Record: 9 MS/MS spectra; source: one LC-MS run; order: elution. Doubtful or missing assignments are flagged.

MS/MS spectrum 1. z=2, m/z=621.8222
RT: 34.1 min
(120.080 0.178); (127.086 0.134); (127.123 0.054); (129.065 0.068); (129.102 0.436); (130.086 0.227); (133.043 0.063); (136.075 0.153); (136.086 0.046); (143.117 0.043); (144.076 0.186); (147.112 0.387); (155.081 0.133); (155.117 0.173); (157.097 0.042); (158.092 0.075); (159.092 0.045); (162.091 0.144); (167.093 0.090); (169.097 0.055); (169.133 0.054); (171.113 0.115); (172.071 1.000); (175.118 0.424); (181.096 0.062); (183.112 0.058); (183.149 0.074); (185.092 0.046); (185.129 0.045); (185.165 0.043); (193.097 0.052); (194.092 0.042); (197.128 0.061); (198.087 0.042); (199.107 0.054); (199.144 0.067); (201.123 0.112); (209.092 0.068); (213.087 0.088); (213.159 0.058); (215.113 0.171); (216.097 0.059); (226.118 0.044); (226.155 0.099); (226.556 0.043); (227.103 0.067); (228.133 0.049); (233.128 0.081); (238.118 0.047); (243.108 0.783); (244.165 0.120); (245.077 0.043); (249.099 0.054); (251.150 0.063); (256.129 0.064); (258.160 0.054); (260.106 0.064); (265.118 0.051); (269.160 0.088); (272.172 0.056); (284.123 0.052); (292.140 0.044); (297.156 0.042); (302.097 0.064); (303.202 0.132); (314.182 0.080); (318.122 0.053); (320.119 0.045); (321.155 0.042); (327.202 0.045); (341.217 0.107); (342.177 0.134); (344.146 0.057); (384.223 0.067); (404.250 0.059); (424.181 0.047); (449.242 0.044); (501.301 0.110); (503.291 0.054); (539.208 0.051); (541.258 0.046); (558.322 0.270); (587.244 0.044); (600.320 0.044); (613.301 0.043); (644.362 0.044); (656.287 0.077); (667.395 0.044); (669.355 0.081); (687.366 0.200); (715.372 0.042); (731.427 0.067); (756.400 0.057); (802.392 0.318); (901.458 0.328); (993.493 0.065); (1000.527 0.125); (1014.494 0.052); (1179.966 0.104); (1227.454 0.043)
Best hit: [Carbamidomethyl]-GGAVVDEGPTGVK - 0.75; or another sequence or form - 0.25
Annotated peaks:
  127.086 GP-CO internal
  129.065 GA internal
  129.102 y1-H2O
  130.086 y1-NH3
  143.117 AV-CO internal
  144.076 a2
  147.112 y1
  155.081 GP internal
  157.097 GV internal
  171.113 AV internal
  172.071 b2
  181.096 PT-H2O internal
  199.107 PT internal
  199.144 VV internal
  215.113 a3
  228.133 GAV internal
  238.118 GPT-H2O internal
  243.108 b3
  245.077 DE internal
  256.129 GPT internal
  284.123 EGP internal
  302.097 DEG internal
  303.202 y3
  314.182 a4
  327.202 GAVV internal
  342.177 b4
  344.146 VDE internal
  404.250 y4
  501.301 y5
  558.322 y6
  613.301 precursor-NH3²⁺
  669.355 y7-H2O
  687.366 y7
  802.392 y8
  901.458 y9
  1000.527 y10

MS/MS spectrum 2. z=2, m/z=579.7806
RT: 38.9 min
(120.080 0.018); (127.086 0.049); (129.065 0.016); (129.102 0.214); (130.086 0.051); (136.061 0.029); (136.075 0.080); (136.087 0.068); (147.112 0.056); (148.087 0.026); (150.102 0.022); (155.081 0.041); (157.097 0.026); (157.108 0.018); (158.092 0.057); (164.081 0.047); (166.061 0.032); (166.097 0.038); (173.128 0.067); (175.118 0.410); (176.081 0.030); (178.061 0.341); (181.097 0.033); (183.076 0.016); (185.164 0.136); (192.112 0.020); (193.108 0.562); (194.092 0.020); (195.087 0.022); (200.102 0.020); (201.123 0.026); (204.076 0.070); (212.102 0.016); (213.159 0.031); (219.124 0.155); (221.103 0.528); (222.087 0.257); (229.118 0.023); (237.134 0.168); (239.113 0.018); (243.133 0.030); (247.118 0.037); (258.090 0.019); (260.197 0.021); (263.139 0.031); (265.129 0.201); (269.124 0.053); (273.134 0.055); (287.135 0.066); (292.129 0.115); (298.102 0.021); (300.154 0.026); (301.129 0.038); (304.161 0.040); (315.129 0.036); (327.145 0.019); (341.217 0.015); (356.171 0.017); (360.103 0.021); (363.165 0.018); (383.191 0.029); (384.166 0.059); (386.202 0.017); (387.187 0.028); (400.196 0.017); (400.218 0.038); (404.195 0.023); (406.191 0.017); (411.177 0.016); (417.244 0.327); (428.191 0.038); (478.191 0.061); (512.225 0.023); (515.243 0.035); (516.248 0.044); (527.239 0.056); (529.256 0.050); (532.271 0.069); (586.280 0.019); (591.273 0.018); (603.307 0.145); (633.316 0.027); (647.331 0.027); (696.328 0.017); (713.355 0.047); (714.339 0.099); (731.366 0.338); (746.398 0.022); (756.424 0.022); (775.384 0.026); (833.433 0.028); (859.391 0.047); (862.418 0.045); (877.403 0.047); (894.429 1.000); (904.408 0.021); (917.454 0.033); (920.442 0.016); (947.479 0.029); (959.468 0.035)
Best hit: [Delta:H(2)C(2)]-THYQADIER - 0.90
Annotated peaks:
  136.075 Imm-Y
  157.108 y1-H2O
  158.092 y1-NH3
  175.118 y1
  200.102 QA internal
  201.123 DI-CO internal
  229.118 DI internal
  237.134 a2
  243.133 IE internal
  247.118 b2-H2O
  265.129 b2
  273.134 HY-CO internal
  287.135 y2-NH3
  292.129 YQ internal
  300.154 ADI internal
  301.129 HY internal
  304.161 y2
  315.129 QAD internal
  363.165 YQA internal
  400.196 a3
  400.218 y3-NH3
  417.244 y3
  428.191 b3
  478.191 YQAD internal
  515.243 y4-NH3
  516.248 y8²⁺
  532.271 y4
  586.280 y5-NH3
  603.307 y5
  713.355 y6-H2O
  714.339 y6-NH3
  731.366 y6
  877.403 y7-NH3
  894.429 y7

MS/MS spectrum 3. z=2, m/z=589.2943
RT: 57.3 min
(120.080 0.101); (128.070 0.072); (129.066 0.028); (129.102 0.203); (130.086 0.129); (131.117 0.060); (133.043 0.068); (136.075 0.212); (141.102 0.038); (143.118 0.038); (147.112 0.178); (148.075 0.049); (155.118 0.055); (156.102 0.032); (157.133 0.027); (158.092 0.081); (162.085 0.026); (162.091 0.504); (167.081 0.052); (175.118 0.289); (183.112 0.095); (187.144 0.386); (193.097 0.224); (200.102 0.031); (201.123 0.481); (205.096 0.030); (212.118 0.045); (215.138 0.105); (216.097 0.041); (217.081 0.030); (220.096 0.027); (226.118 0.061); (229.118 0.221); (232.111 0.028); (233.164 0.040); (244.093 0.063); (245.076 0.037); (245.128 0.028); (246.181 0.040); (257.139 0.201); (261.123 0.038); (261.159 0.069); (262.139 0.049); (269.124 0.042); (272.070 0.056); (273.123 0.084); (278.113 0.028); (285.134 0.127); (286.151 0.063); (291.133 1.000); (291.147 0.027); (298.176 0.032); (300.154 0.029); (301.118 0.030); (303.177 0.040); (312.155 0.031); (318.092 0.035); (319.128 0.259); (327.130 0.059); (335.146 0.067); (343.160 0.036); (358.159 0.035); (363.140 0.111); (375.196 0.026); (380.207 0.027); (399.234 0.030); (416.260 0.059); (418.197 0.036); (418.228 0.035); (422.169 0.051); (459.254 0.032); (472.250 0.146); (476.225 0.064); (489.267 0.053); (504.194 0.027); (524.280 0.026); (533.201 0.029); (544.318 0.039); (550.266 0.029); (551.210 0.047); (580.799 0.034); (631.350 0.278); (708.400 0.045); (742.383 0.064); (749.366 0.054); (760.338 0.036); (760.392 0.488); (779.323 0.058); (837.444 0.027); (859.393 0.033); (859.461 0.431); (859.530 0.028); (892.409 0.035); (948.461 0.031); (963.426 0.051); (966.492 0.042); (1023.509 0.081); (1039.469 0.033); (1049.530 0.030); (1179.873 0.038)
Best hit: [Delta:H(2)C(2)]-EYVESQLQR - 0.85; or another sequence or form - 0.15
Annotated peaks:
  128.070 a1
  136.075 Imm-Y
  158.092 y1-NH3
  175.118 y1
  286.151 y2-NH3
  291.133 a2
  301.118 b2-H2O
  303.177 y2
  319.128 b2
  399.234 y3-NH3
  416.260 y3
  418.197 b3
  544.318 y4
  631.350 y5
  742.383 y6-H2O
  760.392 y6
  859.461 y7

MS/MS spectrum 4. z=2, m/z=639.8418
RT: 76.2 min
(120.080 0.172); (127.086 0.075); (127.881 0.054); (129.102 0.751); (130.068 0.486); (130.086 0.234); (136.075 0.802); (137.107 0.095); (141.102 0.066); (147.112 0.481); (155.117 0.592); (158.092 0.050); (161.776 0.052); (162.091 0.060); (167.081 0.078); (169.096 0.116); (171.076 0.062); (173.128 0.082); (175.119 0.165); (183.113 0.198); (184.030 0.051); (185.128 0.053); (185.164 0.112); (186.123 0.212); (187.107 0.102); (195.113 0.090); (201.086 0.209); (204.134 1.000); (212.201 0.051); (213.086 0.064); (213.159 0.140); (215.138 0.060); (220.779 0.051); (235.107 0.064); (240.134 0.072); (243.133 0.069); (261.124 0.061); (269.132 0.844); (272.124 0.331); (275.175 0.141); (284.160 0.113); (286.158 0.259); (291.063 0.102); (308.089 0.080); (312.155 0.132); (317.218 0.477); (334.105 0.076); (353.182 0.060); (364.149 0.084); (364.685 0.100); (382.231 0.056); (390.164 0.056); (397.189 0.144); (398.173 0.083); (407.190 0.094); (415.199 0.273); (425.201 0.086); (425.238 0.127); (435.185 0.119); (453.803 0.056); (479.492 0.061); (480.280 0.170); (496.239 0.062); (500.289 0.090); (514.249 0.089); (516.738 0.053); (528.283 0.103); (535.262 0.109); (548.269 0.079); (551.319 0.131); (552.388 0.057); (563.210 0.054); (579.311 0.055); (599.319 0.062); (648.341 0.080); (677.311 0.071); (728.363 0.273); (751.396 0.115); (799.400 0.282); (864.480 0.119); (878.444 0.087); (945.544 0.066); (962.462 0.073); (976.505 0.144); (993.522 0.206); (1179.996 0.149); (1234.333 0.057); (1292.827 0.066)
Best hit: [Delta:H(2)C(2)]-MKEIAEAYLGK - 0.85; or another sequence or form - 0.15
Annotated peaks:
  129.102 y1-H2O
  130.068 a1
  130.086 y1-NH3
  136.075 Imm-Y
  147.112 y1
  185.128 IA internal
  186.123 y2-H2O
  187.107 y2-NH3
  201.086 AE internal
  204.134 y2
  215.138 EI-CO internal
  235.107 AY internal
  243.133 EI internal
  269.132 b2-NH3
  272.124 AEA internal
  286.158 b2
  317.218 y3
  364.149 EAY internal
  364.685 b6²⁺
  397.189 b3-H2O
  398.173 b3-NH3
  415.199 b3
  435.185 AEAY internal
  480.280 y4
  500.289 a4
  528.283 b4
  551.319 y5
  599.319 b5
  728.363 b6
  751.396 y7
  799.400 b7
  864.480 y8
  962.462 b8
  993.522 y9

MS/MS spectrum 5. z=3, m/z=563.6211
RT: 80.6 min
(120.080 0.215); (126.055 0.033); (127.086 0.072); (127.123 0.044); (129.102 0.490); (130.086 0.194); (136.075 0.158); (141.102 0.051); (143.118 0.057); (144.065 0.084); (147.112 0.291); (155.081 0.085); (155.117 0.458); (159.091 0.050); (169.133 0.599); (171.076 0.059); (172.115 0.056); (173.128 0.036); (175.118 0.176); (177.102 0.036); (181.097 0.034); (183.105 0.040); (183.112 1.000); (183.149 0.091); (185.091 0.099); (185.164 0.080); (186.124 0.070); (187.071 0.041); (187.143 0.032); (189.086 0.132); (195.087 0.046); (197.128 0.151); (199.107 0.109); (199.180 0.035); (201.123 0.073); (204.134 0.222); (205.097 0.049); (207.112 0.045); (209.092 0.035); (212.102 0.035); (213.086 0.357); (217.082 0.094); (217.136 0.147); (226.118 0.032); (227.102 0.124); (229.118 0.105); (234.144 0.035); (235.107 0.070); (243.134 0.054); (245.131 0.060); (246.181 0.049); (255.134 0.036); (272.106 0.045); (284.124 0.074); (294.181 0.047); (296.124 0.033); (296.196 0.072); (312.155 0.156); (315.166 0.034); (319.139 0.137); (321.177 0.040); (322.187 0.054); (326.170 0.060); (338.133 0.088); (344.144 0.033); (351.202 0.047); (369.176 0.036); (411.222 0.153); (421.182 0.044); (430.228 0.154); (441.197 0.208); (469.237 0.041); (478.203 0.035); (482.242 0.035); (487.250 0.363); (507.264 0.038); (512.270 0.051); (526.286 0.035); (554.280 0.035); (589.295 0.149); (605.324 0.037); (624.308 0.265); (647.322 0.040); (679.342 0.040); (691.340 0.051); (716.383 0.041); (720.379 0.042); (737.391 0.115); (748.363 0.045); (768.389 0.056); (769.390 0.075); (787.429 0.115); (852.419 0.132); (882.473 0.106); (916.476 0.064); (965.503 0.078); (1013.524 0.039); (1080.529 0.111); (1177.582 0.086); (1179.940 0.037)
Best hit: [Delta:H(2)C(2)]-VGIDTPDIDIHGPEGK - 0.90
Annotated peaks:
  129.102 y1-H2O
  130.086 y1-NH3
  147.112 y1
  155.117 a2
  183.112 b2
  186.124 y2-H2O
  204.134 y2
  284.124 GPE internal
  296.196 b3
  315.166 y3-H2O
  326.170 PDI internal
  344.144 DID internal
  411.222 b4
  421.182 HGPE internal
  430.228 y4
  441.197 PDID internal
  469.237 y5-H2O
  487.250 y5
  512.270 b5
  554.280 PDIDI internal
  589.295 y11²⁺
  624.308 y6
  691.340 PDIDIH internal
  737.391 y7
  852.419 y8
  965.503 y9
  1080.529 y10
  1177.582 y11

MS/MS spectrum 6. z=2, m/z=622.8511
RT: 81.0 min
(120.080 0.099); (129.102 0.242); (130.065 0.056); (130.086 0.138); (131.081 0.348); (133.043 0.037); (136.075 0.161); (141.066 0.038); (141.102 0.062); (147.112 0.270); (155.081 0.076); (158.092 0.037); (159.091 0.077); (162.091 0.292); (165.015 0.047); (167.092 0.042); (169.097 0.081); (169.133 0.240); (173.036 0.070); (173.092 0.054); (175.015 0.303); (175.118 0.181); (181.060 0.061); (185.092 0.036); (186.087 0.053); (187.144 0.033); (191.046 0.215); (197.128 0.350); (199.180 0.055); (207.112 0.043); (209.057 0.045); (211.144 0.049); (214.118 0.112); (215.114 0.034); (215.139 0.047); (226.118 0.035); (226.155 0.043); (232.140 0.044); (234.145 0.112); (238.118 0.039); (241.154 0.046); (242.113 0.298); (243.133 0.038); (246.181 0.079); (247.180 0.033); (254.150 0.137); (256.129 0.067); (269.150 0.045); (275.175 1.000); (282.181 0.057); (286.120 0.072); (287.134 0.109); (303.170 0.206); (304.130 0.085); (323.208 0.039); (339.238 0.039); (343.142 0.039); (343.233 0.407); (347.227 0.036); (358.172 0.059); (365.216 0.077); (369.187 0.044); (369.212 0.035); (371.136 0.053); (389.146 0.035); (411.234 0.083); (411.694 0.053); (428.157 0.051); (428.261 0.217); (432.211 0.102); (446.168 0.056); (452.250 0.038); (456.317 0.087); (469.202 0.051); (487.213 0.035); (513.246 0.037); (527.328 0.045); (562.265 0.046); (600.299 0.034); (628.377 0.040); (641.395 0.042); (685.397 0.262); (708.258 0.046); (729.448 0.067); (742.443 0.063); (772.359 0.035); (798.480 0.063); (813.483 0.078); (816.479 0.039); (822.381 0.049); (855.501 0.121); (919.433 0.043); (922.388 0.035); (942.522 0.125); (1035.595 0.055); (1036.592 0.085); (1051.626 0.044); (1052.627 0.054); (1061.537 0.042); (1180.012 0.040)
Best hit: [Delta:H(2)C(2)]-YLEATGQLPVK - 0.85; or another sequence or form - 0.15
Annotated peaks:
  129.102 y1-H2O
  130.086 y1-NH3
  136.075 Imm-Y
  147.112 y1
  162.091 a1
  246.181 y2
  275.175 a2
  287.134 TGQ internal
  303.170 b2
  343.233 y3
  358.172 ATGQ internal
  432.211 b3
  456.317 y4
  641.395 y6
  742.443 y7
  813.483 y8
  942.522 y9

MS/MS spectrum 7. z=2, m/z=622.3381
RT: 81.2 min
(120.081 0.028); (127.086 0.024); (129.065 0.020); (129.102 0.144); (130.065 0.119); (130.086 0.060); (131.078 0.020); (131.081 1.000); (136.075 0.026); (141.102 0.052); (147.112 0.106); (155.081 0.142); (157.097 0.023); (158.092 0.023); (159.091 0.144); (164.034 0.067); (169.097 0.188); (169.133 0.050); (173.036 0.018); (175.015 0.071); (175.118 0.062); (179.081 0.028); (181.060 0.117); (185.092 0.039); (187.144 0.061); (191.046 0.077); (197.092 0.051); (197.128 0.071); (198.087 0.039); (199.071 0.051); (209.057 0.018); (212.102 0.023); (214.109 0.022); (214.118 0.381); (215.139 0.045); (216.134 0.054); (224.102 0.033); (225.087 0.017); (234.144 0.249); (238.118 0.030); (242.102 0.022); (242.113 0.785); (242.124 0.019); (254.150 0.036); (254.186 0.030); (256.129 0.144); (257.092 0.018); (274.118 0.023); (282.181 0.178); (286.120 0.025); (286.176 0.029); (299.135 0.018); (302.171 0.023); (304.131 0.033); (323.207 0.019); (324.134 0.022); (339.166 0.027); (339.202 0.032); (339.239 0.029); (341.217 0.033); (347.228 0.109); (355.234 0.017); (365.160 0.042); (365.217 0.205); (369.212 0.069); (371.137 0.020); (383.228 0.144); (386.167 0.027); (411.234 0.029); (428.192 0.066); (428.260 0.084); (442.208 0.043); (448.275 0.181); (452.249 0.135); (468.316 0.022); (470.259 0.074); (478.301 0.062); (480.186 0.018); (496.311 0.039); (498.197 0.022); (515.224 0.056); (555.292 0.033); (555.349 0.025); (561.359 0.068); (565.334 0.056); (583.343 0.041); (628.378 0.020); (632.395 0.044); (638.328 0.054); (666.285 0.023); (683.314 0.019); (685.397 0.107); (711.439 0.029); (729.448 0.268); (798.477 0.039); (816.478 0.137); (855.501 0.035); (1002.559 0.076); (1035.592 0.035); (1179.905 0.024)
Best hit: [Delta:H(2)C(2)]-SQWSPALTISK - 0.85; or another sequence or form - 0.15
Annotated peaks:
  129.102 y1-H2O
  130.086 y1-NH3
  147.112 y1
  159.091 Imm-W
  214.118 a2
  216.134 y2-H2O
  224.102 b2-H2O
  225.087 b2-NH3
  234.144 y2
  238.118 SPA-H2O internal
  242.113 b2
  256.129 SPA internal
  282.181 PAL internal
  286.176 ALT internal
  302.171 TIS internal
  347.228 y3
  369.212 SPAL internal
  383.228 PALT internal
  428.192 b3
  442.208 WSPA internal
  448.275 y4
  496.311 PALTI internal
  498.197 b4-NH3
  515.224 b4
  561.359 y5
  583.343 PALTIS internal
  632.395 y6
  666.285 b6-NH3
  683.314 b6
  711.439 y7-H2O
  729.448 y7
  798.477 y8-H2O
  816.478 y8
  1002.559 y9

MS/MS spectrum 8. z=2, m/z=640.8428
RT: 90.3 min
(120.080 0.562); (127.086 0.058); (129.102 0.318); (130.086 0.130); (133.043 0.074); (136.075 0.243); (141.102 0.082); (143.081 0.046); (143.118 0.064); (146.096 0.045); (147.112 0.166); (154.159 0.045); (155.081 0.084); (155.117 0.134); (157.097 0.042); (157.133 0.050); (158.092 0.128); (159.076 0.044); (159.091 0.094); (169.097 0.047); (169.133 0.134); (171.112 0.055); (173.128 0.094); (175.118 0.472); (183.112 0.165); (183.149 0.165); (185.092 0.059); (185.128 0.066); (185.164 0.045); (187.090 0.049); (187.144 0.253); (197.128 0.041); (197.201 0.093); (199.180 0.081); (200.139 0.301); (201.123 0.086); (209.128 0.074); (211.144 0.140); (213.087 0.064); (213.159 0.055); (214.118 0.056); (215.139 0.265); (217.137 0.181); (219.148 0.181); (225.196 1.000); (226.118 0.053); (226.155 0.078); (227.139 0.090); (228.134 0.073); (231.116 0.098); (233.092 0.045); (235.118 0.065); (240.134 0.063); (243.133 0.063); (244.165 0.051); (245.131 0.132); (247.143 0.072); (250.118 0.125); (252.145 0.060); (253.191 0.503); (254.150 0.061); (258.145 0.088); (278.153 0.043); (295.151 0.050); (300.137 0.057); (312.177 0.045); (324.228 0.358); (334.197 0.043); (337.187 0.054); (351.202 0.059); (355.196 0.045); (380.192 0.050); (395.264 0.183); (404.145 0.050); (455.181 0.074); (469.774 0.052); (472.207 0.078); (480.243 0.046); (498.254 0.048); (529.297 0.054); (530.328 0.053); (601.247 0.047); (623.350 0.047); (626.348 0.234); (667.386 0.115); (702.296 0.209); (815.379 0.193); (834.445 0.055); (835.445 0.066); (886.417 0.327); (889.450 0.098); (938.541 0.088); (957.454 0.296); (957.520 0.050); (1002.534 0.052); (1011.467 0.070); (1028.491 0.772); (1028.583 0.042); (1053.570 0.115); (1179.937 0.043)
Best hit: [Delta:H(2)C(2)]-ILAAALTEC[Carbamidomethyl]HR - 0.90
Annotated peaks:
  133.043 Imm-C(cam)
  158.092 y1-NH3
  175.118 y1
  214.118 AAA internal
  225.196 a2
  253.191 b2
  295.151 y2-NH3
  312.177 y2
  324.228 b3
  395.264 b4
  455.181 y3-NH3
  472.207 y3
  601.247 y4
  702.296 y5
  815.379 y6
  886.417 y7
  957.454 y8
  1011.467 y9-NH3
  1028.491 y9

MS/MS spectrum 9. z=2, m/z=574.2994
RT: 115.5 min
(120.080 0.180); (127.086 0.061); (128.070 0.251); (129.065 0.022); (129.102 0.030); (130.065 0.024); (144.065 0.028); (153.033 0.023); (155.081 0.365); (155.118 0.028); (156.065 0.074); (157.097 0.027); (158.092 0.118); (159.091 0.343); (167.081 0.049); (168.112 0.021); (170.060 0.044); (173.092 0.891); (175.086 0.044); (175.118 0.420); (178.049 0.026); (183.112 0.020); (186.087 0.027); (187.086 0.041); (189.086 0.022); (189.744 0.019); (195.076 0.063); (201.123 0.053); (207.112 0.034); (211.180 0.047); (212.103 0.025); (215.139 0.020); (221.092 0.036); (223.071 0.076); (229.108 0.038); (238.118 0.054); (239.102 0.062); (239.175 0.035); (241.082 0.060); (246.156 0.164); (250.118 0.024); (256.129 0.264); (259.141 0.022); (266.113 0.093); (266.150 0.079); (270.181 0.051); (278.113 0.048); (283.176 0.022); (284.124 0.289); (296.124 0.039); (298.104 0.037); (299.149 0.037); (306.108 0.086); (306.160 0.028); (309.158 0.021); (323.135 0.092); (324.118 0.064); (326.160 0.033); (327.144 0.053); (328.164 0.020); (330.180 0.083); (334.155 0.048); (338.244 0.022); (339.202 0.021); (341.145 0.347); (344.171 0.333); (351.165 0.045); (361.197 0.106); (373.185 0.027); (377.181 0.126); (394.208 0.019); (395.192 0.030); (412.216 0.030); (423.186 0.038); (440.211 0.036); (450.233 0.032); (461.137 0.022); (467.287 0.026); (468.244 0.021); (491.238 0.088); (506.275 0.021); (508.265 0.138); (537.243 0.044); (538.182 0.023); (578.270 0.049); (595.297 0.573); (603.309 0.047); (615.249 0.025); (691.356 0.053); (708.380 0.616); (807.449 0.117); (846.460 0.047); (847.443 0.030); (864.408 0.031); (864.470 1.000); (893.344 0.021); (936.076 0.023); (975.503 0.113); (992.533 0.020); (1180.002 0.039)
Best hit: [Delta:H(2)C(2)]-EQGVLSFWR - 0.90
Annotated peaks:
  120.080 Imm-F
  128.070 a1
  129.102 GV-CO internal
  156.065 b1
  157.097 GV internal
  158.092 y1-NH3
  159.091 Imm-W
  175.118 y1
  183.112 LS-H2O internal
  186.087 QG internal
  201.123 LS internal
  256.129 a2
  266.113 b2-H2O
  270.181 GVL internal
  284.124 b2
  306.160 FW-CO internal
  323.135 b3-H2O
  324.118 b3-NH3
  334.155 FW internal
  341.145 b3
  344.171 y2-NH3
  361.197 y2
  412.216 a4
  423.186 b4-NH3
  440.211 b4
  491.238 y3-NH3
  508.265 y3
  578.270 y4-NH3
  595.297 y4
  691.356 y5-NH3
  708.380 y5
  807.449 y6
  846.460 y7-H2O
  847.443 y7-NH3
  864.470 y7
  975.503 y8-NH3
  992.533 y8

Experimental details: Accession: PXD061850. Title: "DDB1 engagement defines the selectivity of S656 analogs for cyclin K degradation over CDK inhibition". Organism(s): Homo sapiens. The study characterises S656, a molecular glue degrader that drives CRL4-dependent degradation of cyclin K, found in a phenotypic screen of primary acute myeloid leukemia specimens. Whole-proteome mass spectrometry compared OCI-AML5 cells treated for 5 hours with 8 µM S656 or DMSO vehicle in biological triplicate. Sample conditions: strain: OCI-AML5; material: cells. Enzyme: trypsin. MS2 spectra: HCD, acquired on Q Exactive HF.